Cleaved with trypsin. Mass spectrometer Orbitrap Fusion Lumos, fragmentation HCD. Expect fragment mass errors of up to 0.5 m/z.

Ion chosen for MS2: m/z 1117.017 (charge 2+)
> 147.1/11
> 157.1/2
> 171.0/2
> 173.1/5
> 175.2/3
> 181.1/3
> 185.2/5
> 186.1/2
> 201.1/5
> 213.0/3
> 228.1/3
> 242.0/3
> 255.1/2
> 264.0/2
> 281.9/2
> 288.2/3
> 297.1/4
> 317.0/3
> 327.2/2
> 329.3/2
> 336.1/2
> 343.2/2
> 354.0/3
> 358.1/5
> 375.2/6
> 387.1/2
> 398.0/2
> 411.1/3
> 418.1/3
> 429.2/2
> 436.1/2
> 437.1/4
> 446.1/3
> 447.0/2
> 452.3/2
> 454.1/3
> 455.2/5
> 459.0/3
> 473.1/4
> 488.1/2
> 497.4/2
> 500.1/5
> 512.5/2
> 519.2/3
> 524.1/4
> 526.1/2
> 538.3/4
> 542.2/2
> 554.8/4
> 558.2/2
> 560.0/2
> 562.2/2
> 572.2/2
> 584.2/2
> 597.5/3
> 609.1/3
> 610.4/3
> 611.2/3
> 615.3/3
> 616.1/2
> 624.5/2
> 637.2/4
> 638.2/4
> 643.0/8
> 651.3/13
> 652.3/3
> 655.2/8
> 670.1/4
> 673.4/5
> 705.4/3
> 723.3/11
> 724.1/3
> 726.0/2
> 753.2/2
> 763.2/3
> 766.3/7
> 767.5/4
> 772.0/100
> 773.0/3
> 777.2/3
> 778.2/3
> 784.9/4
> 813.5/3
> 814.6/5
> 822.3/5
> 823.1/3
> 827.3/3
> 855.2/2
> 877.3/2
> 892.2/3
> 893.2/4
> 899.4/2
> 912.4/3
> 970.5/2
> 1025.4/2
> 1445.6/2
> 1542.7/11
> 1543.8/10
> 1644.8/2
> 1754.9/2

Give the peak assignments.
175.2 y1 +R, 288.2 y2 +L, 375.2 y3 +S, 538.3 y4 +Y, 651.3 y5 +L, 766.3 y6 +D, 1445.6 y11, 723.3 y11++, 1542.7 y12 +P, 772.0 y12++, 201.1 b2 +SI, 157.1 y1-H2O, 358.1 y3-NH3, 327.2 b4-H2O, 572.2 b7-H2O, 673.4 b8-H2O, 173.1 a2, 562.2 a7, 652.3 y5 isotope, 767.5 y6 isotope, 1543.8 y12 isotope

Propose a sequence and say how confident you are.
SIGSSGTTPPYC[Carbamidomethyl]C[Carbamidomethyl]VDLYSLR (secure)

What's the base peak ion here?
Assignment for m/z 772.0: y12++, i.e. the last 12 residues (PPYCCVDLYSLR), charge 2+.

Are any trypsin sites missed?
No, none.

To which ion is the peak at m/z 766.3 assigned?
What appears at m/z 766.3 is y6, namely the last 6 residues (DLYSLR), charge 1+.